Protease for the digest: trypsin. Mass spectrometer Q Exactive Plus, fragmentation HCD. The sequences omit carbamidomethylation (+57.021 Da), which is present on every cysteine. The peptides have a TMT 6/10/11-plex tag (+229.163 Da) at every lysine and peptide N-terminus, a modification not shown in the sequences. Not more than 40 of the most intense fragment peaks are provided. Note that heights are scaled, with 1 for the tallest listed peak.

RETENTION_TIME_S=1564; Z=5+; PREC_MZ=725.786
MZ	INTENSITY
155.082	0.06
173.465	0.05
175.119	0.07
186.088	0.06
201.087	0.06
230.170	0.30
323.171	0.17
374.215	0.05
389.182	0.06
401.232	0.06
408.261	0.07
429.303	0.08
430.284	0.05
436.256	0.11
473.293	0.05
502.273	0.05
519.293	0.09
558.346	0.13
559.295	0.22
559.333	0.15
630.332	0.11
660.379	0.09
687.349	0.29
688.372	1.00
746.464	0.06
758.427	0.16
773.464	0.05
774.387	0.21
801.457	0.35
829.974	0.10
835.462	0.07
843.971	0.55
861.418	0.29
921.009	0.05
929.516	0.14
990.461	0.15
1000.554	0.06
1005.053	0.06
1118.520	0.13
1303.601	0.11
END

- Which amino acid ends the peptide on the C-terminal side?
  R, that is, arginine.

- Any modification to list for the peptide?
  No reportable modification.

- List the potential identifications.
  SLEEIQAEEAKPGPAITVGQGAESSGAGQQAR
Estimated confidence: confident, 99%
Other candidates: none close

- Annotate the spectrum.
  155.082	int(PG)
175.119	y1
186.088	int(GQ)
201.087	int(AE)
230.170	tag ion
323.171	int(PGPA)
374.215	y3
429.303	int(AK)
430.284	b2
436.256	int(PGPAI)
502.273	y4
558.346	int(EAK)
559.295	y5
559.333	b3
630.332	y6
660.379	a4
687.349	y7
688.372	b4
773.464	a5
774.387	y8
801.457	b5
835.462	b11-17^2
843.971	b11^2
861.418	y9
921.009	b13^2
929.516	b6
990.461	y10
1000.554	b7
1005.053	b15^2
1118.520	y12
1303.601	y14